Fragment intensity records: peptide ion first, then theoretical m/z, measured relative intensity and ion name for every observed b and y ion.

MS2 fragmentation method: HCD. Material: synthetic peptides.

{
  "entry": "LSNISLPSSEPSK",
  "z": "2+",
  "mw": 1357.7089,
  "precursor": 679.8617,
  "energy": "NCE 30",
  "peak_list": [[147.113,3,"y(1)"],[201.123,8,"b(2)"],[234.145,1,"y(2)"],[315.166,31,"b(3)"],[331.198,28,"y(3)"],[366.182,1,"y(7) 2+"],[428.250,7,"b(4)"],[460.240,2,"y(4)"],[515.282,5,"b(5)"],[547.272,4,"y(5)"],[628.366,4,"b(6)"],[634.304,2,"y(6)"],[731.357,100,"y(7)"],[844.441,22,"y(8)"],[931.473,77,"y(9)"],[1044.557,9,"y(10)"],[1158.600,7,"y(11)"],[1245.632,5,"y(12)"]]
}

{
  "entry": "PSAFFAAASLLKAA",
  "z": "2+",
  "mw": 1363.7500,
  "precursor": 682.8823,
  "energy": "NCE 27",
  "peak_list": [[161.092,14,"y(2)"],[185.092,49,"b(2)"],[256.129,75,"b(3)"],[289.187,76,"y(3)"],[402.271,25,"y(4)"],[403.198,69,"b(4)"],[515.355,13,"y(5)"],[550.266,37,"b(5)"],[602.387,30,"y(6)"],[602.840,12,"b(12) 2+"],[621.303,35,"b(6)"],[638.358,100,"b(13) 2+"],[673.424,37,"y(7)"],[692.340,31,"b(7)"],[744.461,49,"y(8)"],[763.377,25,"b(8)"],[815.499,71,"y(9)"],[850.409,18,"b(9)"],[962.567,73,"y(10)"],[1076.578,39,"b(11)"],[1109.635,36,"y(11)"],[1180.672,41,"y(12)"],[1204.672,5,"b(12)"],[1267.704,33,"y(13)"]]
}

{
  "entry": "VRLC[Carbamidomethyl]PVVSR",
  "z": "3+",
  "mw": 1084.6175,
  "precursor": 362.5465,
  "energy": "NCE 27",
  "peak_list": [[175.119,19,"y(1)"],[181.113,1,"y(3) 2+"],[256.177,10,"b(2)"],[262.151,20,"y(2)"],[265.149,10,"b(4) 2+"],[279.174,10,"y(5) 2+"],[313.676,8,"b(5) 2+"],[361.219,100,"y(3)"],[369.261,9,"b(3)"],[460.288,15,"y(4)"],[493.782,2,"y(8) 2+"],[529.292,69,"b(4)"],[557.341,19,"y(5)"],[626.344,2,"b(5)"],[725.413,4,"b(6)"]]
}

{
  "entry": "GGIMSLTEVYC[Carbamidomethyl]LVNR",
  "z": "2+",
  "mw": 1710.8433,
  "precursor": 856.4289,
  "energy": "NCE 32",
  "peak_list": [[175.119,10,"y(1)"],[228.134,43,"b(3)"],[289.162,20,"y(2)"],[359.175,6,"b(4)"],[388.230,13,"y(3)"],[446.207,8,"b(5)"],[501.314,10,"y(4)"],[559.291,3,"b(6)"],[660.339,2,"b(7)"],[661.345,27,"y(5)"],[789.381,2,"b(8)"],[824.408,67,"y(6)"],[888.450,2,"b(9)"],[923.477,47,"y(7)"],[1052.519,49,"y(8)"],[1153.567,100,"y(9)"],[1266.651,29,"y(10)"],[1353.683,49,"y(11)"],[1484.724,11,"y(12)"]]
}

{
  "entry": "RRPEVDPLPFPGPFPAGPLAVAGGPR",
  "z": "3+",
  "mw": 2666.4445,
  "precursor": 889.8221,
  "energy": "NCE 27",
  "peak_list": [[270.156,3,"b(4) 2+"],[313.210,3,"b(2)"],[377.204,91,"b(6) 2+"],[482.272,5,"b(8) 2+"],[530.799,3,"b(9) 2+"],[531.806,10,"y(12) 2+"],[539.305,2,"b(4)"],[556.320,2,"y(6)"],[604.333,14,"b(10) 2+"],[605.341,3,"y(13) 2+"],[652.859,4,"b(11) 2+"],[653.867,3,"y(14) 2+"],[681.370,7,"b(12) 2+"],[730.904,55,"y(16) 2+"],[753.400,92,"b(6)"],[803.430,14,"b(14) 2+"],[804.438,8,"y(17) 2+"],[837.494,3,"y(9)"],[852.965,25,"y(18) 2+"],[887.475,2,"b(16) 2+"],[894.516,4,"y(10)"],[915.986,3,"b(17) 2+"],[958.033,100,"y(20) 2+"],[963.537,7,"b(8)"],[1015.547,2,"y(21) 2+"],[1062.605,17,"y(12)"],[1141.626,2,"b(22) 2+"],[1170.137,2,"b(23) 2+"],[1178.128,4,"y(24) 2+"],[1198.647,2,"b(24) 2+"],[1207.658,9,"b(10)"],[1209.674,2,"y(13)"],[1306.727,5,"y(14)"],[1361.732,2,"b(12)"],[1363.748,2,"y(15)"],[1460.801,10,"y(16)"],[1607.869,3,"y(17)"],[1704.922,2,"y(18)"],[1915.059,11,"y(20)"]]
}

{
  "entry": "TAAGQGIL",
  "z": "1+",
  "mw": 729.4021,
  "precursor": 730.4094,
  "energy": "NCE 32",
  "peak_list": [[173.092,85,"b(2)"],[244.129,76,"b(3)"],[245.186,16,"y(2)"],[301.151,56,"b(4)"],[302.207,13,"y(3)"],[429.209,65,"b(5)"],[430.266,24,"y(4)"],[486.231,100,"b(6)"],[558.325,15,"y(6)"],[599.315,44,"b(7)"]]
}

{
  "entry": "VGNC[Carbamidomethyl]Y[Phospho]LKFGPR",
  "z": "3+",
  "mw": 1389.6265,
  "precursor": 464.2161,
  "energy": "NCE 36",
  "peak_list": [[136.074,15,"immonium Y"],[157.097,10,"b(2)"],[175.119,23,"y(1)"],[271.140,1,"b(3)"],[272.172,18,"y(2)"],[329.193,85,"y(3)"],[476.262,100,"y(4)"],[480.739,12,"y(7) 2+"],[560.754,34,"y(8) 2+"],[604.357,53,"y(5)"],[617.776,7,"y(9) 2+"],[646.286,16,"y(10) 2+"],[717.441,49,"y(6)"],[960.470,32,"y(7)"],[1120.501,17,"y(8)"]]
}